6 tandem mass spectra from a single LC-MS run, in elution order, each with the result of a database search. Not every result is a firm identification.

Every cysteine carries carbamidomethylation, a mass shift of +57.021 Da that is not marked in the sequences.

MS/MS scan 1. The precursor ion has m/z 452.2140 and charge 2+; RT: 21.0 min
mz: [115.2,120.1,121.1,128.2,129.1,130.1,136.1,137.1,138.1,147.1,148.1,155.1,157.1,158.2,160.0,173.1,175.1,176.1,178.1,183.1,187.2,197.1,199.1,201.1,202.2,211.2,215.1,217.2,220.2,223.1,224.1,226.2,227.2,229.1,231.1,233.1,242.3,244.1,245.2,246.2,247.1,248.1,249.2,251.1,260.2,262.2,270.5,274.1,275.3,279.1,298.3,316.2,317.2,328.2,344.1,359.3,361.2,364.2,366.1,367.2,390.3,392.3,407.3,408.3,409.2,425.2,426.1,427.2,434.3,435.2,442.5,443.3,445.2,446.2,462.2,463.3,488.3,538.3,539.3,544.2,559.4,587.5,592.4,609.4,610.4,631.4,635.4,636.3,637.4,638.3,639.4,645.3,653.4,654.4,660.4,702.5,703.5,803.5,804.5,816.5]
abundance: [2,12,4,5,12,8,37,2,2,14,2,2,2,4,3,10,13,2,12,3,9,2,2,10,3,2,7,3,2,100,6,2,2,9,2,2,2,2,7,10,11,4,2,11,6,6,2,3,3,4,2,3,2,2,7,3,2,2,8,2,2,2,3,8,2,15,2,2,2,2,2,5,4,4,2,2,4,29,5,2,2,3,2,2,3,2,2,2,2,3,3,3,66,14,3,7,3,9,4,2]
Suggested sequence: SYDIYSR
Confidence: fairly high
Peak labels: 136.1: Imm-Y; 175.1: y1; 223.1: a2; 244.1: y2-H2O; 251.1: b2; 262.2: y2; 366.1: b3; 367.2: b3 isotope; 407.3: y3-H2O; 408.3: y3-NH3; 409.2: y3-NH3 isotope; 425.2: y3; 426.1: y3 isotope; 538.3: y4; 539.3: y4 isotope; 635.4: y5-H2O; 653.4: y5; 654.4: y5 isotope; 816.5: y6

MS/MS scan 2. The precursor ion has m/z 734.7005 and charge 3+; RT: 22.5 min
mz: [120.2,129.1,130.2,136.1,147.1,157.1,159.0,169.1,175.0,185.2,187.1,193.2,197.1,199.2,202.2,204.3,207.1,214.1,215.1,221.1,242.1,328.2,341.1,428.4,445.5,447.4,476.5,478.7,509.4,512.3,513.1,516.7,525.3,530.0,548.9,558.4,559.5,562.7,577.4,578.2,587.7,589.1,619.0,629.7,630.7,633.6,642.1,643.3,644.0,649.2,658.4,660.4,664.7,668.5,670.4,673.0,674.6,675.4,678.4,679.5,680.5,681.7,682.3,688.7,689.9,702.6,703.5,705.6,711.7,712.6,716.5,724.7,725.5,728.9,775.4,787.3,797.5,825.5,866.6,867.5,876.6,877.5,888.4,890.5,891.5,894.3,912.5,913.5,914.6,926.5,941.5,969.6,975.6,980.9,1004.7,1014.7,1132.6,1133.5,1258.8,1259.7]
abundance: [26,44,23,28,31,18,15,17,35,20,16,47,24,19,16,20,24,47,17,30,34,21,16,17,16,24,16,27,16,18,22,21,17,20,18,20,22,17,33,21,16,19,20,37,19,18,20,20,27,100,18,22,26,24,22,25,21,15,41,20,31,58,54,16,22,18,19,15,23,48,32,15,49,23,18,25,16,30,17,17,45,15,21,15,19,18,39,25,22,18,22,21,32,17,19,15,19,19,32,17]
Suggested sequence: none found

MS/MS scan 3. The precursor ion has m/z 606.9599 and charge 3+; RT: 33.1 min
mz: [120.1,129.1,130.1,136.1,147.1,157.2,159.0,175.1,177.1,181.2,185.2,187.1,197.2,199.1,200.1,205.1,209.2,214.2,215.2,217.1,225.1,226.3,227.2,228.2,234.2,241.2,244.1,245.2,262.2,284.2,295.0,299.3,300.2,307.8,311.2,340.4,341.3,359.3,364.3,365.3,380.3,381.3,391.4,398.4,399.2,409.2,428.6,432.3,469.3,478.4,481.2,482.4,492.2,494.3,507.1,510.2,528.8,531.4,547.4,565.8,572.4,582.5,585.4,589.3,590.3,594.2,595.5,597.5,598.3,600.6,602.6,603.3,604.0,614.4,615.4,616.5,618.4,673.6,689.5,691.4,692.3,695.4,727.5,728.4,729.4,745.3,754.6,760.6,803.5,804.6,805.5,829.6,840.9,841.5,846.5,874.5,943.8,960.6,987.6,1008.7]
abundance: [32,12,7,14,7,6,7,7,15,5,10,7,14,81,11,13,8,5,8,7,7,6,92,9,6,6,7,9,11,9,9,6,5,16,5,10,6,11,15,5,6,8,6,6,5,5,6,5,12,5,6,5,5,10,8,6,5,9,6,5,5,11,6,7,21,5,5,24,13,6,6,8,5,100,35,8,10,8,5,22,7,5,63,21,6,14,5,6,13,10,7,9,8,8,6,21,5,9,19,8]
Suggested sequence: QLEEDPFNTYIANHK
Confidence: high
Peak labels: 120.1: Imm-F; 129.1: y1-H2O; 136.1: Imm-Y; 147.1: y1; 214.2: a2; 284.2: y2; 398.4: y3; 469.3: y4; 582.5: y5; 727.5: y6-H2O; 728.4: y6-H2O isotope; 745.3: y6; 846.5: y7; 960.6: y8

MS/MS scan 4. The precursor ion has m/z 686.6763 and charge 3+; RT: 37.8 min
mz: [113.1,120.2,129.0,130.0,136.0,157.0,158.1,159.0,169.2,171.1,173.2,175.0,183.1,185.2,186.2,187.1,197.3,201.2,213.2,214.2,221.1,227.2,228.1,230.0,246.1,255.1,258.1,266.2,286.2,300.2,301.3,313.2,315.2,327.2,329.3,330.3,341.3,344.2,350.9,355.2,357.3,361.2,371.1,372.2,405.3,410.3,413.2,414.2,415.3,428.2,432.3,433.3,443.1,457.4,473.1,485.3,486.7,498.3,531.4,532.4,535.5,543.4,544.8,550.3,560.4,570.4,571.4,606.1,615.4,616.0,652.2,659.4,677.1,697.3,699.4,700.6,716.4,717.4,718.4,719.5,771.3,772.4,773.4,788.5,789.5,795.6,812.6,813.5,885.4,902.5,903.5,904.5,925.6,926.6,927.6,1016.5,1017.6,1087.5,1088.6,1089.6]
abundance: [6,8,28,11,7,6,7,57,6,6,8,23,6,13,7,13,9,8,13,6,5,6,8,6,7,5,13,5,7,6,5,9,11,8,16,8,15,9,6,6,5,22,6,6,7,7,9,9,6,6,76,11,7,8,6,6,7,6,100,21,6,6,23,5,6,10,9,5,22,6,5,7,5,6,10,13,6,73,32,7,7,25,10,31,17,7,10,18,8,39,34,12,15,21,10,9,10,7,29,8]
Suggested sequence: HSQSGQGQSTQTGSRVTRR
Confidence: very low
Peak labels: 175.0: y1; 313.2: b6^2+ or y2-H2O; 344.2: y5^2+; 432.3: y3; 433.3: y3 isotope; 531.4: y4; 532.4: y4 isotope; 717.4: y13^2+

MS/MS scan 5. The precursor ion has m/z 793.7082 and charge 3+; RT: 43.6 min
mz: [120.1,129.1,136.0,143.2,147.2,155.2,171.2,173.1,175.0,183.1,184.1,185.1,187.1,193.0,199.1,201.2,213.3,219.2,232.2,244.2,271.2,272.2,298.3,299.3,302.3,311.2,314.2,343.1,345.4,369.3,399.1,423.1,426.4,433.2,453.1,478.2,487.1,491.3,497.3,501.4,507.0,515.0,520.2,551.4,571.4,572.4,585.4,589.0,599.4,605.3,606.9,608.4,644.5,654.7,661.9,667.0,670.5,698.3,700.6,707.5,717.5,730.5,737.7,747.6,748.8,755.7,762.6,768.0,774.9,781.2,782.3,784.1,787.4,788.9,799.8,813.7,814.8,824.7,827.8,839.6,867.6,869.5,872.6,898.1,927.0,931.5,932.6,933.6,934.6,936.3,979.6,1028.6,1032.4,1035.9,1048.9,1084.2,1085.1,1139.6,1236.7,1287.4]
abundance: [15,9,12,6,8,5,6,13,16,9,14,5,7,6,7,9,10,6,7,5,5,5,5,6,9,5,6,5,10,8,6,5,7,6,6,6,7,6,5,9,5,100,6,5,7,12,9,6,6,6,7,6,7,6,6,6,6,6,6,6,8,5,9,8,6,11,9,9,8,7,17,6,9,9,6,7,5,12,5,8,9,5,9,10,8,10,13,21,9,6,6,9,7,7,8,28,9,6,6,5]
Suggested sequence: unassigned

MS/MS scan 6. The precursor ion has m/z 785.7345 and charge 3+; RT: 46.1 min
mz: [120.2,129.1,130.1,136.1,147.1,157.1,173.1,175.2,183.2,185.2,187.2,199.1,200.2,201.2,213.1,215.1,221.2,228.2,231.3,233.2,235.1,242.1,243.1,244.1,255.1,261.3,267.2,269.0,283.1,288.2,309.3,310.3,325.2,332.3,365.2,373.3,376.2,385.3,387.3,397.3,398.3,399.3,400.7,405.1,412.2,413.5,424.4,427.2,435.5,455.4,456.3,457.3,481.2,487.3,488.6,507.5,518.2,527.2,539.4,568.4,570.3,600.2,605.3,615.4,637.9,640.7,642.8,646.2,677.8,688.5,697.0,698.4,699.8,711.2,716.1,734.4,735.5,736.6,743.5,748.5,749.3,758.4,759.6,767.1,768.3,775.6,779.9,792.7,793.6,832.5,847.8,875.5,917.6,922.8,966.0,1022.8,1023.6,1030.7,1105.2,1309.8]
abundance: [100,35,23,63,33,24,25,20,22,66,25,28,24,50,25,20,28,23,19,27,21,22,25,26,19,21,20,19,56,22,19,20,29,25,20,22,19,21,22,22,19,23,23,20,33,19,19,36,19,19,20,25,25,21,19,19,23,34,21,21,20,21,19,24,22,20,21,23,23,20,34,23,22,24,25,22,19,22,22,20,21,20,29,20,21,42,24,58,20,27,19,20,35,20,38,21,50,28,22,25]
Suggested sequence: FYDGSQQVYEHSVSLIEIIK
Confidence: very low
Peak labels: 120.2: Imm-F; 129.1: y1-H2O; 136.1: Imm-Y; 147.1: y1; 283.1: a2; 373.3: y3; 570.3: b5 or y10^2+; 615.4: y5; 677.8: b11^2+; 698.4: b6; 716.1: y12^2+; 779.9: prec-H2O^3+

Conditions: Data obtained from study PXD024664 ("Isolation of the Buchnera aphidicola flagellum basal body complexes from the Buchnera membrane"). The sample was obtained from Buchnera aphidicola str. APS (Acyrthosiphon pisum). Recorded for this sample: strain: APS (symbiont of Acyrthosiphon pisum); material: Buchnera cells isolated from pea aphids; host: Acyrthosiphon pisum line LSR1, 4th instar. Digestion enzyme: trypsin. The mass spectrometer used for acquisition was Orbitrap Fusion. Expect fragment mass errors of up to 0.5 m/z.